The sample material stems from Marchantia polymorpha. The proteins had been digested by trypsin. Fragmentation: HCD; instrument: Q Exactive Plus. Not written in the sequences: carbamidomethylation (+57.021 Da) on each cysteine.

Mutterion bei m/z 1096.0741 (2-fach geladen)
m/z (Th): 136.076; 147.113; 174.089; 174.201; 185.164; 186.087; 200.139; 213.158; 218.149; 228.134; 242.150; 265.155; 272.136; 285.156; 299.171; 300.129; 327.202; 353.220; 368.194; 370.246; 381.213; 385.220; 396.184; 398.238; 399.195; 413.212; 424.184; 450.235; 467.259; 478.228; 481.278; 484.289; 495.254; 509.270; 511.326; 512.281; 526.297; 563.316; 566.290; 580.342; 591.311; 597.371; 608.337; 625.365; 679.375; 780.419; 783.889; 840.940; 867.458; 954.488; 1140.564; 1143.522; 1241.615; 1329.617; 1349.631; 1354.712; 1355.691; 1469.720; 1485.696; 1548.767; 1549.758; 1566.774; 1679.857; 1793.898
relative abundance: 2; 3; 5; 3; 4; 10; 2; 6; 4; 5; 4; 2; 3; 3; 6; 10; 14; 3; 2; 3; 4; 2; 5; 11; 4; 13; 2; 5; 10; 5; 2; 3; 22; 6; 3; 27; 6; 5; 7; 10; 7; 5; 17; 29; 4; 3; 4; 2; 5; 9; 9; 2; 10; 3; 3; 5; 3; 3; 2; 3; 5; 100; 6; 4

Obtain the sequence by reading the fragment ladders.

The precursor ion at m/z 1096.0741 carries charge 2+, so its neutral mass is 2190.134 Da.

Reading the y ions from the C-terminus, with water plus a proton (19.018) as the start:
y1 147.113: +128.095 = K
y2 218.149: +71.036 = A
y3 381.213: +163.064 = Y
y4 495.254: +114.041 = N
y5 566.290: +71.036 = A
y6 679.375: +113.085 = L/I
y7 780.419: +101.044 = T
y8 867.458: +87.039 = S
y9 954.488: +87.030 = S
y10 1140.564: +186.076 = W
y11 1241.615: +101.051 = T
y13 1469.720: +228.105 = maybe D + L/I, or E + V, or M + P, or N + N; order not shown
y14 1566.774: +97.054 = P
y15 1679.857: +113.083 = L/I
y16 1793.898: +114.041 = N
MH+ exceeds the last y ion by 397.24, corresponding to residues not identified by this step

The b-ion series, read from the N-terminus, with a start of 1.007 (one proton):
b2 213.158: +212.151 = maybe L/I + V; order not shown
b3 327.202: +114.044 = N
b4 398.238: +71.036 = A
b5 512.281: +114.043 = N
b6 625.365: +113.084 = L/I

Reading, N- to C-terminus: [212.151]NANLP[228.105]TWSSTLANYAK (unresolved stretches are given as masses). L stands for leucine or isoleucine, which have the same mass.

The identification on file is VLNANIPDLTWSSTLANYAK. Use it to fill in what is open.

212.151: VL, 212.152 by calculation
228.105: DL, 228.111 by calculation
Total: 2190.132 Da calculated, 2190.134 Da from the precursor.

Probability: 0.99
Peak labels:
1566.774 y14
625.365 b6
512.281 b5
495.254 y4
608.337 b6-NH3
327.202 b3
413.212 int LNAN
398.238 b4
300.129 int NAN
1241.615 y11
186.087 int NA
1140.564 y10
954.488 y9
566.290 y5
299.171 int LNA
213.158 b2
1679.857 y15
478.228 y4-NH3
867.458 y8
1549.758 y14-NH3
228.134 int LN
597.371 a6
381.213 y3
185.164 a2
679.375 y6
783.889 y14++
1793.898 y16
218.149 y2
780.419 y7
1469.720 y13
484.289 a5
1548.767 y14-H2O
370.246 a4
147.113 y1
136.076 Imm-Y
200.139 y2-H2O